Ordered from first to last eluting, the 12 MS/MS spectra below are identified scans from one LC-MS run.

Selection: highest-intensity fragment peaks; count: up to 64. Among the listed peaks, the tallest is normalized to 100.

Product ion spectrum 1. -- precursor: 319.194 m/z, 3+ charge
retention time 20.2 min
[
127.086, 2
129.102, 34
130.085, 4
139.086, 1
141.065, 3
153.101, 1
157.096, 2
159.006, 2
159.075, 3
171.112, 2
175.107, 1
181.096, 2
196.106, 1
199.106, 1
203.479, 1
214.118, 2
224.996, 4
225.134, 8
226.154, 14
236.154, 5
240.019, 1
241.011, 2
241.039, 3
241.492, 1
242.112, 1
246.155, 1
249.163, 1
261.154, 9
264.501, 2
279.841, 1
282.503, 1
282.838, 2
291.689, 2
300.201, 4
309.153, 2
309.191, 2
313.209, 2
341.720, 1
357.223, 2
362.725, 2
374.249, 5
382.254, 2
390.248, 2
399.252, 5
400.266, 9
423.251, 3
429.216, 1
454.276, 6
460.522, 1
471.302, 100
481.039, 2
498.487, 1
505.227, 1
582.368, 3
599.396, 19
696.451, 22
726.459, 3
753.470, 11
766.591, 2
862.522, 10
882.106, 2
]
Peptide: GTTPKPKRA, probability 99%
What each peak is:
471.302	y4
696.451	y6
599.396	y5
226.154	int. PK
454.276	y4-NH3
374.249	y3
236.154	y4(2+)
399.252	y7(2+)
300.201	y5(2+)
141.065	b2-H2O
159.075	b2
582.368	y5-NH3
171.112	int. TP-CO
382.254	int. PKR
291.689	y5-NH3(2+)
181.096	int. TP-H2O
390.248	y7-H2O(2+)
357.223	y3-NH3
246.155	y2
199.106	int. TP
242.112	b3-H2O

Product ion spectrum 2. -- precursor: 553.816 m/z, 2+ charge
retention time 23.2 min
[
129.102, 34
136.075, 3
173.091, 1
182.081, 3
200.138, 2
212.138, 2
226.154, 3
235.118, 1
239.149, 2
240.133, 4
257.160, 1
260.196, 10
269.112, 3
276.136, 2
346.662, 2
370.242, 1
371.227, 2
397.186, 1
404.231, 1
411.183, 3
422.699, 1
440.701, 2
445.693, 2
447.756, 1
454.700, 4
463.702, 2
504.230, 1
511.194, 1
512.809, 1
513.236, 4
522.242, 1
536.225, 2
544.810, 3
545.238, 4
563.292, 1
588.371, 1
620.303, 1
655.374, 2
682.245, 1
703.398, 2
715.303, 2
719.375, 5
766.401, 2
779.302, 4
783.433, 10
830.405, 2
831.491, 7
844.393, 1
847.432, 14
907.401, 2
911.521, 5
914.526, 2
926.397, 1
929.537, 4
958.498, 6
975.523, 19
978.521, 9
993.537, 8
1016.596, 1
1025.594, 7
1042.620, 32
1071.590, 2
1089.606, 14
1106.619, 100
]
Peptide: KM[Oxidation]KDTVQKL, probability 99%
What each peak is:
1106.619	prec
975.523	b8
847.432	b7
783.433	b7-CH4SO
260.196	y2
978.521	y8
831.491	y7
958.498	b8-NH3
911.521	b8-CH4SO
719.375	b6
544.810	prec-H2O(2+)
703.398	y6
914.526	y8-CH4SO
655.374	b6-CH4SO
276.136	b2
212.138	b2-CH4SO
830.405	b7-NH3
371.227	y3-NH3
588.371	y5
620.303	b5
370.242	y3-H2O
404.231	b3
Probable second peptide in the scan: EAKPHM[Oxidation]ESY (2+, m/z 554.24): y1 182.081, y2 269.112, b5 563.292, y5 682.245, y6 779.302, b8 926.397

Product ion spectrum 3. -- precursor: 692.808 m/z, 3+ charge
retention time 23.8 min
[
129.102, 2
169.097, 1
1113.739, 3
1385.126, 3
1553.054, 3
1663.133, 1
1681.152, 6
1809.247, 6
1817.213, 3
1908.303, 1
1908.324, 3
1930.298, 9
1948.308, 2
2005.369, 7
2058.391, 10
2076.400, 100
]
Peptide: APVKKLVVKGGKKKKQVLK, probability 90%
What each peak is:
2076.400	prec
1930.298	b18
2005.369	y18
1681.152	y15
1809.247	y16
1908.324	y17
1553.054	y14
1113.739	y10
1817.213	b17
129.102	y1-H2O
169.097	b2

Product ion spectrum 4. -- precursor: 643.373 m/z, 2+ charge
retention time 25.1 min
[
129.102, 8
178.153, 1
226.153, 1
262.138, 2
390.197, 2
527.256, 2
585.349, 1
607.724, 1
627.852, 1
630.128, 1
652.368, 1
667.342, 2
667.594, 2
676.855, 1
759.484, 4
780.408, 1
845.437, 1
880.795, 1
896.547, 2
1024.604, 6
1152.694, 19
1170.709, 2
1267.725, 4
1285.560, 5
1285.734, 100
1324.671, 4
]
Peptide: FTRILKHGAKD, probability 90%
What each peak is:
1285.734	prec
1152.694	b10
1024.604	b9
759.484	b6
896.547	b7
527.256	y5
390.197	y4
262.138	y2

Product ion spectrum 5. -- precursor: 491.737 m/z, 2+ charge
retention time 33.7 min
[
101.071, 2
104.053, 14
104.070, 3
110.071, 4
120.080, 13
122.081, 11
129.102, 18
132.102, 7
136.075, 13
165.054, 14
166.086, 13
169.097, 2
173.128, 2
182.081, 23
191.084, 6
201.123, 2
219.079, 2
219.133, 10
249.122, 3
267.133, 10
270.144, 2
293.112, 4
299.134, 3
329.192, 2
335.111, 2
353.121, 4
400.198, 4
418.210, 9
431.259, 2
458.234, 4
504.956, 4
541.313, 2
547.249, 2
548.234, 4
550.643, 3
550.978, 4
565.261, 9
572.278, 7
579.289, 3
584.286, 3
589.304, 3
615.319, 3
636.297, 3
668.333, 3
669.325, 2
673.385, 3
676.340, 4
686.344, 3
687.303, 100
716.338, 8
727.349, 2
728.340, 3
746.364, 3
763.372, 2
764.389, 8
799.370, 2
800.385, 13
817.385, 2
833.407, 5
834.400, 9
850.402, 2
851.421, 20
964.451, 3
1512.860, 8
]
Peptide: MSKAPSNTF, probability 99%
What each peak is:
851.421	y8
104.053	immonium M
166.086	y1
120.080	immonium F
267.133	y2
565.261	y5
834.400	y8-NH3
418.210	b4
716.338	b7
764.389	y7
191.084	a2
833.407	y8-H2O
548.234	y5-NH3
400.198	b4-H2O
584.286	b6-H2O
299.134	int. PSN
636.297	y6
249.122	y2-H2O
817.385	b8
219.079	b2
547.249	y5-H2O
799.370	b8-H2O

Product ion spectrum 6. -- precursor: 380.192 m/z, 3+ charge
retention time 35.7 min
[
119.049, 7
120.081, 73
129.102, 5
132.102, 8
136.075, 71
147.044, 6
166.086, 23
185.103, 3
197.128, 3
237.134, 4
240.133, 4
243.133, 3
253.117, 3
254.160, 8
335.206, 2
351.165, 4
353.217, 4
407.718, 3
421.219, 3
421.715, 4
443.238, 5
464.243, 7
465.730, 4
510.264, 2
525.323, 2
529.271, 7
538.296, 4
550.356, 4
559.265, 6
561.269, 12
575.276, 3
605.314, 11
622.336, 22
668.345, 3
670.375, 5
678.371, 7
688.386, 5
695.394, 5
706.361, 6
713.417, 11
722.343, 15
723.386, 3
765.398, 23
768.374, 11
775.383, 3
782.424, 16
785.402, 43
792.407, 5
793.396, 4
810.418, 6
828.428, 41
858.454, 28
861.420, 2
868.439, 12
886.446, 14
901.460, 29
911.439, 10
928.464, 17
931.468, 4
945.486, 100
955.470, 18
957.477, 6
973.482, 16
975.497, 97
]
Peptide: YPRPRDTSF, probability 99%
What each peak is:
945.486	a8
975.497	y8
120.081	immonium F
136.075	immonium Y
785.402	b6
858.454	a7
166.086	y1
622.336	int. PRPRD
955.470	b8-H2O
973.482	b8
722.343	y6
886.446	b7
868.439	b7-H2O
768.374	b6-NH3
254.160	int. PR
957.477	y8-H2O
670.375	b5
723.386	int. PRPRDT
253.117	y2
861.420	y7-NH3

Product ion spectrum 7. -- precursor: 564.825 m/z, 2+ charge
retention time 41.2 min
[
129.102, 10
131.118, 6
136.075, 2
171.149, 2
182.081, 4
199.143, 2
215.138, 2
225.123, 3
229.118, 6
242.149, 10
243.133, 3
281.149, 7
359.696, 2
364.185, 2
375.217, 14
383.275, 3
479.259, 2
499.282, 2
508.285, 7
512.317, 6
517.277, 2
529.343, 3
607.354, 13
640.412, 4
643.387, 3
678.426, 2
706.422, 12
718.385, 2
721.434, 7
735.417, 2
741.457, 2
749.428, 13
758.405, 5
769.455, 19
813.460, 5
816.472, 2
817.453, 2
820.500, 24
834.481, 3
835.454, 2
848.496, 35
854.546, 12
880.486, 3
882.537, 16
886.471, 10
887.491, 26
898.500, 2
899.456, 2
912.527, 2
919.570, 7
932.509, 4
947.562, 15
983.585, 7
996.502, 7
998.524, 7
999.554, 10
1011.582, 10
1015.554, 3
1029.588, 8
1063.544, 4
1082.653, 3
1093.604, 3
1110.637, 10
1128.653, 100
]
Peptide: LQKELHVVY, probability 99%
What each peak is:
848.496	b7
887.491	y7
820.500	a7
947.562	b8
375.217	b6(2+)
749.428	b6
242.149	b2
721.434	a6
919.570	a8
281.149	y2
508.285	y8(2+)
998.524	y8-NH3
182.081	y1
225.123	b2-NH3
1015.554	y8
517.277	y4
479.259	int. ELHV
136.075	immonium Y
499.282	b4

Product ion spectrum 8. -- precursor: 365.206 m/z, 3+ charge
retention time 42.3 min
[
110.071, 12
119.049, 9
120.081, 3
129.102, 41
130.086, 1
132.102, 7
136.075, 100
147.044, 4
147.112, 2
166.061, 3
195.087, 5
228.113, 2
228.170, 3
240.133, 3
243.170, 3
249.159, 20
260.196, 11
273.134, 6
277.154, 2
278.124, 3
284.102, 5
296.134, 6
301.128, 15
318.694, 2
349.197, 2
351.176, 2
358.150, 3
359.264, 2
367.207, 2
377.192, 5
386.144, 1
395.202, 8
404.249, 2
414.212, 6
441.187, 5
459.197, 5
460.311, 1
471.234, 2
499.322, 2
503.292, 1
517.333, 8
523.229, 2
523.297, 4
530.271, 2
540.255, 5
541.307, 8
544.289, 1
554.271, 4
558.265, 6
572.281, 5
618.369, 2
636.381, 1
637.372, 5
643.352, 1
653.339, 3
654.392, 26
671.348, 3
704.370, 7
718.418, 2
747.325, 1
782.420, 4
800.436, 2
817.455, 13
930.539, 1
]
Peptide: YIYHGTVKL, probability 99%
What each peak is:
136.075	immonium Y
654.392	y6
249.159	a2
301.128	int. YH
817.455	y7
110.071	immonium H
260.196	y2
517.333	y5
395.202	int. HGTV
132.102	y1
414.212	int. IYH
296.134	int. HGT
273.134	int. YH-CO
459.197	int. YHGT
195.087	int. HG
358.150	int. YHG
278.124	int. HGT-H2O
243.170	y2-NH3
228.170	int. VK
499.322	y5-H2O
318.694	y6-H2O(2+)
277.154	b2
359.264	y3
471.234	int. IYHG
930.539	y8
636.381	y6-H2O
460.311	y4

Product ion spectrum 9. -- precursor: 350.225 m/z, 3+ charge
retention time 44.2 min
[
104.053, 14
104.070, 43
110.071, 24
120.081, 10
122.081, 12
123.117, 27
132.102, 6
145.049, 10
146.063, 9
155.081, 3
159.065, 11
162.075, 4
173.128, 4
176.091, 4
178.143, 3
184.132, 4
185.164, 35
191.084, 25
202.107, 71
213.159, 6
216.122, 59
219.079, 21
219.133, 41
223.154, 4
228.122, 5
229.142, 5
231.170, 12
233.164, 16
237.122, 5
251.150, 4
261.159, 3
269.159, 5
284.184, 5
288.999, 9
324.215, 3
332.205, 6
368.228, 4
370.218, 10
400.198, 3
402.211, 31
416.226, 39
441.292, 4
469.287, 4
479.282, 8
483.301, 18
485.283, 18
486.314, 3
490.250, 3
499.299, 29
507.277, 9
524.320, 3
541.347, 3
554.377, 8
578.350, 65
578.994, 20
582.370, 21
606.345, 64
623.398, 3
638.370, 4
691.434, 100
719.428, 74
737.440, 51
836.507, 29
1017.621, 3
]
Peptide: VLVNRVHLV, probability 98%
What each peak is:
737.440	y6
185.164	a2
836.507	y7
110.071	immonium H
582.370	b5
231.170	y2
554.377	a5
213.159	b2
368.228	y3
623.398	y5

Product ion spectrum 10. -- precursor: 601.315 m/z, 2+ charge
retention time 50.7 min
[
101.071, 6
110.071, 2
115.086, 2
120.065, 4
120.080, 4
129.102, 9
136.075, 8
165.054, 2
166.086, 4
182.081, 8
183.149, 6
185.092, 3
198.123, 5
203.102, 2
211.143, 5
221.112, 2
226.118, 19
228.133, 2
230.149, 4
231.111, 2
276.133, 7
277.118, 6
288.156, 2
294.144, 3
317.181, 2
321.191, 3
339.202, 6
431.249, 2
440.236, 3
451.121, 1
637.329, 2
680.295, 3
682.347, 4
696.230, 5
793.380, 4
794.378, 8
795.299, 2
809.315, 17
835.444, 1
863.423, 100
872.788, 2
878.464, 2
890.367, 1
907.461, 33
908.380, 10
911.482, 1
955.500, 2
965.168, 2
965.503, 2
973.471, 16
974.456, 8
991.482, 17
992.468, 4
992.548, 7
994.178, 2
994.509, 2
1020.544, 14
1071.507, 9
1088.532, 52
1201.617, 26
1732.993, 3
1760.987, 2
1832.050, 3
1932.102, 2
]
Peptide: LPQPERDAIY, probability 99%
What each peak is:
863.423	y7
1088.532	y9
907.461	b8
1201.617	prec
226.118	int. PQ
991.482	y8
973.471	y8-H2O
1020.544	b9
1071.507	y9-NH3
182.081	y1
974.456	y8-NH3
136.075	immonium Y
992.548	a9
101.071	immonium Q
183.149	a2
339.202	b3
211.143	b2
198.123	int. PQ-CO
682.347	int. PERDAI
321.191	b3-H2O
637.329	y5

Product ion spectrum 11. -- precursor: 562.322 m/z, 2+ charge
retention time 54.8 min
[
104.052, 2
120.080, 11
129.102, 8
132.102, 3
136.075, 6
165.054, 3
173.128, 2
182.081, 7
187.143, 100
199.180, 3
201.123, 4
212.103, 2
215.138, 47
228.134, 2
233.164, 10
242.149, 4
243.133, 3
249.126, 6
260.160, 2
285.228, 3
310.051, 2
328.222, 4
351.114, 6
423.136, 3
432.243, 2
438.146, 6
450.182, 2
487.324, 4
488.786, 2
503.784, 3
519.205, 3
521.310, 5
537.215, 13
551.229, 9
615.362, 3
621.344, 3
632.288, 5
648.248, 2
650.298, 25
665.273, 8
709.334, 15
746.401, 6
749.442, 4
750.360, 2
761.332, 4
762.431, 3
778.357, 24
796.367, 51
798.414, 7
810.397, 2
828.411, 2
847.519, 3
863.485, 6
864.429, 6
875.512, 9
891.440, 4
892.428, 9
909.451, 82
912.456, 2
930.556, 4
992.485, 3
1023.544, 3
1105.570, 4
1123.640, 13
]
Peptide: FLNKMKIMV, probability 90%
What each peak is:
1123.640	prec
120.080	immonium F
233.164	a2
875.512	b7
249.126	y2
863.485	y7
749.442	y6
762.431	b6
847.519	a7
621.344	y5
503.784	b8(2+)
488.786	y8(2+)
432.243	y7(2+)
104.052	immonium M

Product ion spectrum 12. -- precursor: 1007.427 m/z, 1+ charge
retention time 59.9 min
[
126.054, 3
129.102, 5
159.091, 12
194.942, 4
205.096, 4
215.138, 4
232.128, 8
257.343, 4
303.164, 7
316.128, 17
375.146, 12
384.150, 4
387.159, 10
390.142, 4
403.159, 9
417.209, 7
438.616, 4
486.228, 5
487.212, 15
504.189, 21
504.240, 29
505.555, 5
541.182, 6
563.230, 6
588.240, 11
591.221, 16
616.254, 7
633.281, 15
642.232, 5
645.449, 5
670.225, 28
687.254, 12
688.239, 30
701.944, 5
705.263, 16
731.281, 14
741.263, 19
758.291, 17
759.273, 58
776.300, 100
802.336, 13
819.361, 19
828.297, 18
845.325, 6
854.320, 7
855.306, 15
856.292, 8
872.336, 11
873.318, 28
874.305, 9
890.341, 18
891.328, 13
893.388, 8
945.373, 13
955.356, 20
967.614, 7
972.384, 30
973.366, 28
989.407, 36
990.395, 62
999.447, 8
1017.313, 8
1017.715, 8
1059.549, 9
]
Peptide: GMWESNANV, probability 99%
What each peak is:
776.300	b7
990.395	prec-NH3
759.273	b7-NH3
989.407	prec-H2O
688.239	b6-NH3
504.240	y5
873.318	b8-NH3
504.189	b4
819.361	y7
890.341	b8
316.128	int. WE
758.291	b7-H2O
591.221	b5
705.263	b6
633.281	y6
487.212	y5-NH3
802.336	y7-NH3
687.254	b6-H2O
375.146	b3
159.091	immonium W
872.336	b8-H2O
387.159	int. SNAN
403.159	int. WES
232.128	y2
417.209	y4
616.254	y6-NH3
303.164	y3
486.228	y5-H2O

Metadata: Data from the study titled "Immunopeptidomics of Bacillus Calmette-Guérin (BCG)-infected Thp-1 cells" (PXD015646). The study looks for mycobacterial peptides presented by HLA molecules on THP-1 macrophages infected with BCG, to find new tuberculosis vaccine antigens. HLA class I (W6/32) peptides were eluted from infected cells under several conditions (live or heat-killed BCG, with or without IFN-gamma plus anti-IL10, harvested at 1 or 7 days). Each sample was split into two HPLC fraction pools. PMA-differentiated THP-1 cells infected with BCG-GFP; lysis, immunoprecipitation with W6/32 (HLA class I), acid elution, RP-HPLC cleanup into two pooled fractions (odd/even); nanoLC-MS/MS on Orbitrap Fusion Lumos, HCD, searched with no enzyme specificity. Sample details: organism: Homo sapiens infected with Mycobacterium bovis BCG; strain: THP-1; material: macrophage-like cells (PMA-differentiated); treatment: infection with BCG-GFP; extract: HLA class I-bound peptides (W6/32 immunoprecipitation); fraction: pooled odd HPLC fractions. These peptides were analyzed without prior protease digestion. The experiment used Orbitrap Fusion Lumos as its mass spectrometer.